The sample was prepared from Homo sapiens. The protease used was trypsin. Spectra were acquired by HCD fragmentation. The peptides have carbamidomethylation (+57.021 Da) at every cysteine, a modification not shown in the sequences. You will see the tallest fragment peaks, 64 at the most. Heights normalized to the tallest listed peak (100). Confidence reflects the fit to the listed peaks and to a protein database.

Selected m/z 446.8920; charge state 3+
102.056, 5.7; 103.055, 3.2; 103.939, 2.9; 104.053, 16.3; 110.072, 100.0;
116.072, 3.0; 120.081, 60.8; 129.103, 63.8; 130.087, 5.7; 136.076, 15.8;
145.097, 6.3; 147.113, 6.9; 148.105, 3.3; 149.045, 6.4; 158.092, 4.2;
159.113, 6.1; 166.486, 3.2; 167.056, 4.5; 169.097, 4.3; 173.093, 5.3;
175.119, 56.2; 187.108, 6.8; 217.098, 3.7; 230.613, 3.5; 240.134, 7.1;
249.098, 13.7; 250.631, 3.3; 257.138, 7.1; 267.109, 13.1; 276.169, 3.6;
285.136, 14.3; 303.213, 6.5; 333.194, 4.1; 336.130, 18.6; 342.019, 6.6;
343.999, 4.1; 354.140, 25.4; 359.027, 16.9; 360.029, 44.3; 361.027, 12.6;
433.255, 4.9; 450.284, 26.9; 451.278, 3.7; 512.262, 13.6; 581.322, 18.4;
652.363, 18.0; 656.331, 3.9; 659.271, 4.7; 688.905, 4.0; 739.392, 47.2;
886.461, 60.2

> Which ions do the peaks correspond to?
175.119 = y1, 303.213 = y2, 450.284 = y3, 581.322 = y4, 652.363 = y5, 739.392 = y6, 886.461 = y7, 512.262 = y8(2+), 187.108 = b2, 158.092 = y1-17, 433.255 = y3-17, 169.097 = b2-18, 159.113 = a2, 249.098 = internal-EH-18, 257.138 = internal-HF-28, 267.109 = internal-EH, 276.169 = internal-FK, 285.136 = internal-HF, 336.130 = internal-SEH-18, 354.140 = internal-SEH, 102.056 = imm(E), 104.053 = imm(M), 110.072 = imm(H), 120.081 = imm(F)

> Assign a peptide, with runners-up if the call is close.
VSEHFSAMFKR
Est. probability: 99%

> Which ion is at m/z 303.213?
Peak at m/z 303.213, assigned y2: the last 2 residues (KR), charge 1+.

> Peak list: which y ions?
y1, y2, y3, y4, y5, y6, y7 and y8.

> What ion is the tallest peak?
m/z 110.072 is assigned as imm(H), that is, the immonium ion of histidine.